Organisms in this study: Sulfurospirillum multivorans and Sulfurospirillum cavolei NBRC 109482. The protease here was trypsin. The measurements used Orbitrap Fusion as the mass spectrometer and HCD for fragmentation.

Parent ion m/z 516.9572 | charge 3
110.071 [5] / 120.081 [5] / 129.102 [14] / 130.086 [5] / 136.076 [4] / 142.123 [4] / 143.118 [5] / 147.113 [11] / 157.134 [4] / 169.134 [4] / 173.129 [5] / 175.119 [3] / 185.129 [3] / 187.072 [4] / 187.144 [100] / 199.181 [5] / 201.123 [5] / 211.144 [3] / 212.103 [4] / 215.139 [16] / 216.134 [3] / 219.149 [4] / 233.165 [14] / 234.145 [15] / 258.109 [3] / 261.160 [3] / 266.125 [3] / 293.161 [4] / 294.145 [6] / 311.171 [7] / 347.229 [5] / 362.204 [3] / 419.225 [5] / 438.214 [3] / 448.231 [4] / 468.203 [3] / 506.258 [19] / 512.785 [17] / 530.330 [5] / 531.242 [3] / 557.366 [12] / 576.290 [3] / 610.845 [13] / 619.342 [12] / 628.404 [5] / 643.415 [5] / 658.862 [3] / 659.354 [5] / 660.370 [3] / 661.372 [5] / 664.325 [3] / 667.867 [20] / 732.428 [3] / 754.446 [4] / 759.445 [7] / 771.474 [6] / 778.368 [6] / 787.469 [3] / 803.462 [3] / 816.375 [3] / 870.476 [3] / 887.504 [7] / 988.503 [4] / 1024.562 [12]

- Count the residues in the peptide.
  The peptide has 14 residues.

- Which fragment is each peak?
  187.144 = a2 | 667.867 = y12^2 | 512.785 = y9^2 | 215.139 = b2 | 234.145 = y2 | 129.102 = y1-18 | 610.845 = y11^2 | 557.366 = y5 | 1024.562 = y9 | 147.113 = y1 | 759.445 = y7 | 887.504 = y8 | 311.171 = b3-18 | 347.229 = y3 | 130.086 = y1-17 | 659.354 = y12-17^2 | 201.123 = internal LS | 628.404 = y6 | 110.071 = immonium H | 173.129 = internal LS-28 | 212.103 = internal NP | 448.231 = internal NPVH | 870.476 = y8-17 | 664.325 = internal PVHQMA | 468.203 = internal HQMA | 211.144 = internal PL | 216.134 = y2-18 | 266.125 = internal HQ | 658.862 = y12-18^2

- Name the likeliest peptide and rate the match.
  TINPVHQMAPLLSK (99%)

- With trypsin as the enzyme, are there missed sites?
  Zero.

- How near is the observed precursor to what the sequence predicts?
  Expected m/z 516.9571; deviation +0.2 ppm.